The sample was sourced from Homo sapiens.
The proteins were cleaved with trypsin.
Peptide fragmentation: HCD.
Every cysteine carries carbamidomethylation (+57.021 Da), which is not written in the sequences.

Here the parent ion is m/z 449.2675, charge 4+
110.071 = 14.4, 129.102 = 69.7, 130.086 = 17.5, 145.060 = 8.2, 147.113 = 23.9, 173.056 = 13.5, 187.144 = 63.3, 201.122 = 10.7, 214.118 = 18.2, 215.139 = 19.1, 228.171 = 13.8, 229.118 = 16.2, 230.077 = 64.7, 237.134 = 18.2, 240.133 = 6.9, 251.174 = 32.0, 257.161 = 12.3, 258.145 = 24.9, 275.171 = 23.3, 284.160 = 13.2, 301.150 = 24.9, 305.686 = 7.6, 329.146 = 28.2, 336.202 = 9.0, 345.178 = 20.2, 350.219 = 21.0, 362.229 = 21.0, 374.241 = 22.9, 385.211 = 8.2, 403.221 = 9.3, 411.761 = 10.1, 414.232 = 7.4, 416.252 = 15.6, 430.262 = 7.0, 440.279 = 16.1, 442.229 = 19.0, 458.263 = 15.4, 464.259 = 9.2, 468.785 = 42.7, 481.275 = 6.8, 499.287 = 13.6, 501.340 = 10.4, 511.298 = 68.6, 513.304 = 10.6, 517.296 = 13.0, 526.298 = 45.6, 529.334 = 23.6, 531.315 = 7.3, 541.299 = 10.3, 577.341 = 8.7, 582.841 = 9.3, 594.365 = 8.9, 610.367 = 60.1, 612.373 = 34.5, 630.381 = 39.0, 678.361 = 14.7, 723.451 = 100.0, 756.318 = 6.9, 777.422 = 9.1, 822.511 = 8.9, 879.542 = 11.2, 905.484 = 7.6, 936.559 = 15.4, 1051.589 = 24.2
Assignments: y6 (723.45) | y1-H2O (129.10) | y4 (511.30) | internal DGG (230.08) | internal TI-CO (187.14) | y5 (610.37) | y10++ (526.30) | y9++ (468.79) | b6 (630.38) | b6-H2O (612.37) | internal DGGV (329.15) | y2-NH3 (258.15) | y10 (1051.59) | y1 (147.11) | b5 (529.33) | y2 (275.17) | y3 (374.24) | y6++ (362.23) | internal LVH (350.22) | internal TI (215.14) | internal VH (237.13) | internal GGV (214.12) | y1-NH3 (130.09) | internal LD (229.12) | y8++ (440.28) | b4 (416.25) | b9++ (458.26) | y9 (936.56) | imm H (110.07) | b2 (228.17) | internal DG (173.06) | y10-H2O++ (517.30) | y2-H2O (257.16) | y8 (879.54) | internal LD-CO (201.12) | a5 (501.34) | y7++ (411.76) | internal STIT (403.22) | y11++ (582.84) | internal VHVQ (464.26) | internal VHV (336.20) | y7 (822.51) | internal DG-CO (145.06) | y5++ (305.69)
Peptide: VKSTITLDGGVLVHVQK
How sure: 99%
PTMs: none; Backbone bonds with an ion: 14 of 16; Source protein: Fatty acid-binding protein, adipocyte (FABP4, P15090); Measured neutral mass: 1793.041 Da; Stretches of unproven order: V1-K2, S3-T4